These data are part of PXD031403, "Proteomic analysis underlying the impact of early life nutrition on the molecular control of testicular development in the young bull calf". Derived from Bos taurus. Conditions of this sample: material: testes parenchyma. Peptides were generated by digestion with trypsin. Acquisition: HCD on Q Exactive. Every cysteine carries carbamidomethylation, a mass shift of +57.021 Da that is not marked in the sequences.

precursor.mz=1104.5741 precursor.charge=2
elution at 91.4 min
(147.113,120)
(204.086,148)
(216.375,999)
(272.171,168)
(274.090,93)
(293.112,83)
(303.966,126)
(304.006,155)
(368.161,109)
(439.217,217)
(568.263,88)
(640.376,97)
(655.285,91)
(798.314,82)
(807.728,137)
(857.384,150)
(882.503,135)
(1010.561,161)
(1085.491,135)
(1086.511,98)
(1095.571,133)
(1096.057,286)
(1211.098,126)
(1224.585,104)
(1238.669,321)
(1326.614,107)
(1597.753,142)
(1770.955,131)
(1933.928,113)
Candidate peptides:
1. RIQEIIEQLDITTSEYEK - confident, 99%
Intensity explained: 40%; Bonds covered: 10 of 17; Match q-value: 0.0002; Neutral mass: 2207.134 Da; Order not fixed by the main ion series: R1-I5, I6-E7, Y16-E17
Ions assigned:
1238.669 → b10
1096.057 → precursor-NH3 2+
439.217 → y3
1010.561 → b8
857.384 → y7
1085.491 → y9
882.503 → b7
1095.571 → precursor-H2O 2+
147.113 → y1
640.376 → b5
655.285 → y5
568.263 → y4